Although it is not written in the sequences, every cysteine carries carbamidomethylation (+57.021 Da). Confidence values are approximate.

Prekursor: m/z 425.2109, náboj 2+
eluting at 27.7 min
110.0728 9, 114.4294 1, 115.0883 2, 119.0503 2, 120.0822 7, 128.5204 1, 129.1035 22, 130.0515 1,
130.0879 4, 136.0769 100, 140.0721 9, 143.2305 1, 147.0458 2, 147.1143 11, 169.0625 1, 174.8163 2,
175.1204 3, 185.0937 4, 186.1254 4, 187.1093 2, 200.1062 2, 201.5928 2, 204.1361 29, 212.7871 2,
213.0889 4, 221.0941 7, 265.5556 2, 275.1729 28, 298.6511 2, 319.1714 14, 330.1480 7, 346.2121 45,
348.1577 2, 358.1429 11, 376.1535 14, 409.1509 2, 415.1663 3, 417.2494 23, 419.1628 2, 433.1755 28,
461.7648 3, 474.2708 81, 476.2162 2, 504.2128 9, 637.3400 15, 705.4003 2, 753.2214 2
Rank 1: (pyro)-QTYGAAAGK [99%]
Modified residues: cyclisation to pyroglutamate on the N-terminus
Monoisotopic mass: 848.4028 Da
Precursor mass error: +5.2 ppm
Share of listed intensity explained: 87%
Bond coverage: 7 of 8
Source protein: WD repeat domain phosphoinositide-interacting protein 2 (WIPI2, Q9Y4P8)
Protein positions: 398-406
Organism: Homo sapiens
Precursor neutral mass: 848.407 Da
Peak annotations: 129.1035 = y1-H2O | 130.0879 = y1-NH3 | 136.0769 = imm Y | 147.1143 = y1 | 185.0937 = a2 | 186.1254 = y2-H2O | 187.1093 = y2-NH3 | 200.1062 = internal GAA | 204.1361 = y2 | 213.0889 = b2 | 221.0941 = internal YG | 275.1729 = y3 | 319.1714 = y7++ | 346.2121 = y4 | 348.1577 = a3 | 358.1429 = b3-H2O | 376.1535 = b3 | 415.1663 = b4-H2O | 417.2494 = y5 | 433.1755 = b4 | 474.2708 = y6 | 476.2162 = a5 | 504.2128 = b5 | 637.3400 = y7

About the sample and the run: Source organism: Homo sapiens. MS2 fragmentation method: HCD.